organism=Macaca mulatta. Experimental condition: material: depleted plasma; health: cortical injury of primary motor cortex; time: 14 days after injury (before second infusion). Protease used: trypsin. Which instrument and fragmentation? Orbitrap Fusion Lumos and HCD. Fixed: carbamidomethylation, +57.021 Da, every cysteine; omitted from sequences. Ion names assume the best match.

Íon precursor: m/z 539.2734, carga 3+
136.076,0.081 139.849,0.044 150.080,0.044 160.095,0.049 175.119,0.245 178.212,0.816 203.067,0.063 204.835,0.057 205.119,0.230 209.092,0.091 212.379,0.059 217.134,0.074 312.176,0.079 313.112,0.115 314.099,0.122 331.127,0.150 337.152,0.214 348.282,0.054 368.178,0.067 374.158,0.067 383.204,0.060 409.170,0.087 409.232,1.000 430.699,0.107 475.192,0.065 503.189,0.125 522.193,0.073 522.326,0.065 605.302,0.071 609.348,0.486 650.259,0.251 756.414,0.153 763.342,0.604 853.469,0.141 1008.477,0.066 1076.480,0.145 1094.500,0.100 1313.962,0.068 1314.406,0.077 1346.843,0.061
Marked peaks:
| m/z | ion |
|---|---|
| 409.232 | y3 |
| 763.342 | b6 |
| 609.348 | y5 |
| 650.259 | b5 |
| 175.119 | y1 |
| 205.119 | y3++ |
| 756.414 | y6 |
| 1076.480 | b9-H2O |
| 853.469 | y7 |
| 503.189 | b4 |
| 430.699 | b7++ |
| 1094.500 | b9 |
| 136.076 | imm Y |
| 312.176 | y2 |
| 475.192 | a4 |
| 203.067 | b2 |
Call: DSYHFLPFSLPHR (prob. 0.99)
Molecular formula: C77H106N20O19
Precursor error: +2.5 ppm
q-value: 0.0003
Source protein: Clusterin (CLU, A0A5F7ZJ02)
Residues: 242-254
Protein's organism: Macaca mulatta
Observed mass: 1614.798 Da
Peptide ends: one end was not made by the enzyme
Stretches of unproven order: D1-S2, Y3-H4